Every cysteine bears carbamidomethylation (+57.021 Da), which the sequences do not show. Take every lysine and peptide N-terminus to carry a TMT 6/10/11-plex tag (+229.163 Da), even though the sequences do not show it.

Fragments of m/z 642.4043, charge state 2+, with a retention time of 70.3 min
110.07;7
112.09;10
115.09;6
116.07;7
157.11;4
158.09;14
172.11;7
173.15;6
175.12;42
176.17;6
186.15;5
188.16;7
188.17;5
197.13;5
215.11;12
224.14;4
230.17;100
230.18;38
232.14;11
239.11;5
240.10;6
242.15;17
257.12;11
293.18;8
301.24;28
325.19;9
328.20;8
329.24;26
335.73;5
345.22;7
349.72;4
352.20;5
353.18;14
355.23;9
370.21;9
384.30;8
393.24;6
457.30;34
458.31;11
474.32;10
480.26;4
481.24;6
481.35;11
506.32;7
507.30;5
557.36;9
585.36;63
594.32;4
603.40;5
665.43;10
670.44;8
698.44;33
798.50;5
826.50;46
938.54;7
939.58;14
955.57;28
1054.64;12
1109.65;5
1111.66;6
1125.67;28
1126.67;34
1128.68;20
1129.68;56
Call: VQQIQLLGR 99%
Calculated mass: 1282.7924 Da
Matched intensity: 59%
Bonds covered: 8 of 8
From protein: Golgi-associated PDZ and coiled-coil motif-containing protein (GOPC, Q9HD26)
Position in protein: 218-226
Measured neutral mass: 1282.794 Da
Stretches of unproven order: none
Peak assignments:
- 112.09: imm R-NH3
- 157.11: y1-H2O
- 158.09: y1-NH3
- 175.12: y1
- 215.11: y2-NH3
- 230.17: cleaved tag
- 232.14: y2
- 242.15: int. QI
- 257.12: int. QQ
- 301.24: a1
- 328.20: y3-NH3
- 329.24: b1
- 345.22: y3
- 355.23: int. IQL
- 370.21: int. QQI
- 457.30: b2
- 458.31: y4
- 557.36: a3
- 585.36: b3
- 670.44: a4
- 698.44: b4
- 798.50: a5
- 826.50: b5
- 938.54: y8-NH3
- 939.58: b6
- 955.57: y8

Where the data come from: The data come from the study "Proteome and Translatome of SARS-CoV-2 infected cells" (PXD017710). The sample comes from Homo sapiens. Recorded for this sample: run type: fraction series; material: cells; fraction: 7. Proteins were subjected to digestion with trypsin. Fragment spectra were generated by HCD and measured on Q Exactive HF.